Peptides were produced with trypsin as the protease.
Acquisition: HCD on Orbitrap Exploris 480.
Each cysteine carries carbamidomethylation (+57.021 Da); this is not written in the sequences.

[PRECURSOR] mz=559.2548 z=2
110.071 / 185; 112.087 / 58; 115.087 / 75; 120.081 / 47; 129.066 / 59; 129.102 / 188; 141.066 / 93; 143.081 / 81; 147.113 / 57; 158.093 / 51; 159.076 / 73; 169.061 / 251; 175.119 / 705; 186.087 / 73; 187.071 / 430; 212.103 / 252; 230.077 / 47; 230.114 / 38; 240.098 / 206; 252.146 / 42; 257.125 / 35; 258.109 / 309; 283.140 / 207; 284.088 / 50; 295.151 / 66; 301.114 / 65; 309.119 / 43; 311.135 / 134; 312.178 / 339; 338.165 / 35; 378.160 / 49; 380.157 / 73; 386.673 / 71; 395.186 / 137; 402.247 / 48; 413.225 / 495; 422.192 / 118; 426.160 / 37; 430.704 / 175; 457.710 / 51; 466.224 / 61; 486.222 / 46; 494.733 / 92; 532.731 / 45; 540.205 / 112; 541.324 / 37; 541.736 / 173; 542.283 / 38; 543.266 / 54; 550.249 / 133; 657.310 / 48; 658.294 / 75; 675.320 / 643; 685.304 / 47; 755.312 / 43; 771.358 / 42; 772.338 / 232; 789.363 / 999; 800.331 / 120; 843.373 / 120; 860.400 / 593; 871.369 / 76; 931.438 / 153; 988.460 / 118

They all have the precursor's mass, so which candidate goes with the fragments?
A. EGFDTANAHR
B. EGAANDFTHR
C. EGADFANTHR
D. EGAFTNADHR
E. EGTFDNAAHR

B; EGAANDFTHR. In terms of matched b and y ions, the counts are 7 for A, 15 for B, 11 for C, 10 for D and 7 for E.

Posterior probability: 0.99
Ion assignments: 110.071 is Imm-H, 112.087 is Imm-R-NH3, 115.087 is internal AA-CO, 120.081 is Imm-F, 129.066 is internal GA, 143.081 is internal AA, 158.093 is y1-NH3+, 159.076 is a2+, 169.061 is b2-H2O+, 175.119 is y1+, 186.087 is internal AN, 187.071 is b2+, 230.077 is internal ND, 230.114 is a3+, 240.098 is b3-H2O+, 257.125 is internal AAN, 258.109 is b3+, 295.151 is y2-NH3+, 301.114 is internal AND, 311.135 is b4-H2O+, 312.178 is y2+, 338.165 is y5++, 386.673 is y6-NH3++, 395.186 is y6++, 413.225 is y3+, 422.192 is y7-NH3++, 426.160 is b5-NH3+, 430.704 is y7++, 457.710 is y8-NH3++, 466.224 is y8++, 486.222 is y9-NH3++, 494.733 is y9++, 540.205 is b6-H2O+, 542.283 is y4-H2O+, 543.266 is y4-NH3+, 550.249 is precursor-H2O++, 657.310 is y5-H2O+, 658.294 is y5-NH3+, 675.320 is y5+, 771.358 is y6-H2O+, 772.338 is y6-NH3+, 789.363 is y6+, 843.373 is y7-NH3+, 860.400 is y7+, 931.438 is y8+, 988.460 is y9+